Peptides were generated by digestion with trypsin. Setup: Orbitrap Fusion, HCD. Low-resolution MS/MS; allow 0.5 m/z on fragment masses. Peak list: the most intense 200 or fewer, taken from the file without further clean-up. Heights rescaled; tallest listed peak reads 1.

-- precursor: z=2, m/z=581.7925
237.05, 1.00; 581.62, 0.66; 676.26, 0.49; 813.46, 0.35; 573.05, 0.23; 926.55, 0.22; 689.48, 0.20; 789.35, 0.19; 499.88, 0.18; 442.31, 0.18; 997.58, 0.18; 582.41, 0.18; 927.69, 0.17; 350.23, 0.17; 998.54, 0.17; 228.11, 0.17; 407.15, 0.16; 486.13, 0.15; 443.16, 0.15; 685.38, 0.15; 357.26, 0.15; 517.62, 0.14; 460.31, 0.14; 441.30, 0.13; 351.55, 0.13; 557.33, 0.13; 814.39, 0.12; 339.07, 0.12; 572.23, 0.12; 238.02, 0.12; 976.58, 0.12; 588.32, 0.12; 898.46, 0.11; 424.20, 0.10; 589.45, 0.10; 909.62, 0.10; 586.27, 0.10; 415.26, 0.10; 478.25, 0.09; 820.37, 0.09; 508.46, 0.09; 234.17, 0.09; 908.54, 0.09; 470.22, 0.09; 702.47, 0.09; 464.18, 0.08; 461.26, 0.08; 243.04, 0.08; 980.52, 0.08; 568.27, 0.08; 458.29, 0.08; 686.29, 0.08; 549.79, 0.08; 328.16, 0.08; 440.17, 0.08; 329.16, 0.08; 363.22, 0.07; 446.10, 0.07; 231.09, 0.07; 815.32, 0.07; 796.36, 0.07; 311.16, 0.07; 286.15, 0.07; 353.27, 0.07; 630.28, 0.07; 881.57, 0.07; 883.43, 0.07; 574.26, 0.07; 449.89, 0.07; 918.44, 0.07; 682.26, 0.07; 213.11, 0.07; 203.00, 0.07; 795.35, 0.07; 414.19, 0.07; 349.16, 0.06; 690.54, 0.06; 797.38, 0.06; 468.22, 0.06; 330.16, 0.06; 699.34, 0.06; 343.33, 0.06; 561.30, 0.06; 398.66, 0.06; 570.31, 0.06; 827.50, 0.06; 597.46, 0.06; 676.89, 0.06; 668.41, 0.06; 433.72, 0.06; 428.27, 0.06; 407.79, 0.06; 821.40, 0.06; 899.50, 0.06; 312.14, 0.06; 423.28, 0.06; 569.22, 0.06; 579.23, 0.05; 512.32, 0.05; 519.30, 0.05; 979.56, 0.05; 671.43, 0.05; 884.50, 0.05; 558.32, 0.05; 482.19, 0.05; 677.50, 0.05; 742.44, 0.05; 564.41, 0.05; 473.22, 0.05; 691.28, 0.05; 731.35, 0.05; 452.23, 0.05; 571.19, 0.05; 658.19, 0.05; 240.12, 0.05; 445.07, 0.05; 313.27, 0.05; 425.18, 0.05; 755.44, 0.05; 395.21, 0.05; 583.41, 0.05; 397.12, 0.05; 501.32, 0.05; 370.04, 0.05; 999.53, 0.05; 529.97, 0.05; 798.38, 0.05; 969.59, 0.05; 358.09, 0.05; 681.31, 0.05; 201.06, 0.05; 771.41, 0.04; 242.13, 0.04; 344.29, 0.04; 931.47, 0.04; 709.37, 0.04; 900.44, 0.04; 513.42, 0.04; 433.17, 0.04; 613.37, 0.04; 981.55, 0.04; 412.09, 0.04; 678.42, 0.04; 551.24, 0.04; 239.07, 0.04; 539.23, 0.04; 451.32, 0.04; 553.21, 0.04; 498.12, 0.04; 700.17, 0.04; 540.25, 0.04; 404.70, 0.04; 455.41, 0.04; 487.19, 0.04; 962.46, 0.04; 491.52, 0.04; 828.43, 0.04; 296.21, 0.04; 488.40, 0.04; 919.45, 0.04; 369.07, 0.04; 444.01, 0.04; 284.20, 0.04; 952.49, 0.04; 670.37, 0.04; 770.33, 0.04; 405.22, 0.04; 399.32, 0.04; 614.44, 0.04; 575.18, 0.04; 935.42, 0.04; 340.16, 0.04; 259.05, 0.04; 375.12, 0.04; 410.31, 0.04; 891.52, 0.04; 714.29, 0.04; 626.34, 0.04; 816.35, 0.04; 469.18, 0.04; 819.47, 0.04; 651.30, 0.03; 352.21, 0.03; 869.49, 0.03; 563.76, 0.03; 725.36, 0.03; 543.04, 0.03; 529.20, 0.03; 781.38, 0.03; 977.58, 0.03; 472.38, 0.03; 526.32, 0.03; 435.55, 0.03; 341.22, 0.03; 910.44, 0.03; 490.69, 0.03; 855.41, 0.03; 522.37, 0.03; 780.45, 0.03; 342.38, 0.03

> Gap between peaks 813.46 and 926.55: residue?
That is a gap of 113.09, so it matches leucine or isoleucine (L/I) (residue mass 113.08).

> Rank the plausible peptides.
  VKEEAQQLAM[+15.9949] (99%)

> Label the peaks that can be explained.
[(237.05, "y2"), (813.46, "b7"), (573.05, "prec-H2O^2"), (926.55, "b8"), (789.35, "y7-NH3"), (997.58, "b9"), (350.23, "y3"), (228.11, "b2"), (685.38, "b6"), (357.26, "b3"), (460.31, "y4-H2O"), (557.33, "b5"), (814.39, "b7 13C"), (478.25, "y4"), (908.54, "b8-H2O"), (980.52, "b9-NH3"), (458.29, "a4"), (686.29, "b6 13C"), (668.41, "b6-NH3"), (979.56, "b9-H2O"), (558.32, "b5 13C"), (358.09, "b3 13C"), (981.55, "b9-NH3 13C"), (935.42, "y8")]

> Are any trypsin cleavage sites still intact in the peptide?
The number of missed sites is 1: after K2.

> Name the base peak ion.
m/z 237.05: y2, the last 2 residues (AM), charge 1+.

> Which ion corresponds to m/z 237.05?
That's y2 at m/z 237.05, in other words the last 2 residues (AM), charge 1+.

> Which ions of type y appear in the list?
y2, y3, y4 and y8.